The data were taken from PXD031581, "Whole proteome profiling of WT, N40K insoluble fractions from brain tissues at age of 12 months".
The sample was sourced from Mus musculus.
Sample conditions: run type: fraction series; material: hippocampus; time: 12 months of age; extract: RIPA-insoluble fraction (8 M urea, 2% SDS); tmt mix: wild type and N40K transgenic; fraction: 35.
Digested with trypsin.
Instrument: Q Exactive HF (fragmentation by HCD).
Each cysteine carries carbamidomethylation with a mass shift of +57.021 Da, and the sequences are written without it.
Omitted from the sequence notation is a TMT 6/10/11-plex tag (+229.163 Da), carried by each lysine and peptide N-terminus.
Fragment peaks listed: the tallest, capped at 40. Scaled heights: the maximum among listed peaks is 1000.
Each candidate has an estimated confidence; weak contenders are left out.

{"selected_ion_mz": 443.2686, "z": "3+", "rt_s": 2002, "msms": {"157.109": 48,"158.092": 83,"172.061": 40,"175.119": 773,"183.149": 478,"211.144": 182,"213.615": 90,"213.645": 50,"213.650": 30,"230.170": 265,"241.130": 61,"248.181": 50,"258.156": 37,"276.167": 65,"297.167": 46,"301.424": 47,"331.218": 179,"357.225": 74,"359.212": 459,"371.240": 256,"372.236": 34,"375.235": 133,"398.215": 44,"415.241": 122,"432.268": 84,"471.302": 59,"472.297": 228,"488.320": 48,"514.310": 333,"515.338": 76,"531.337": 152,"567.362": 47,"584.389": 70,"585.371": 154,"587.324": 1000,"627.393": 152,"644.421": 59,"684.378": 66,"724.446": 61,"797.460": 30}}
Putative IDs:
  EIDPIVTRR (firm, 99%)
PTMs: only the fixed ones | Elemental formula: C55[13C]4H103N16[15N]O17 | Calculated mass: 1326.7822 Da | Share of listed intensity explained: 82% | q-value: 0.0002 | Organism: Mus musculus | Precursor neutral mass: 1326.784 Da | Order taken from the database: none
Fragment matches: y1-H2O 157.109, y1-NH3 158.092, y1 175.119, int PI-CO 183.149, int PI 211.144, whole tag 230.170, int TR 258.156, y2 331.218, int VTR 357.225, b1 359.212, y6^2 371.240, y3-NH3 415.241, y3 432.268, b2 472.297, y4-NH3 514.310, y4 531.337, int PIVTR 567.362, b3 587.324, y5-NH3 627.393, y5 644.421, b4 684.378, y6-NH3 724.446, b5 797.460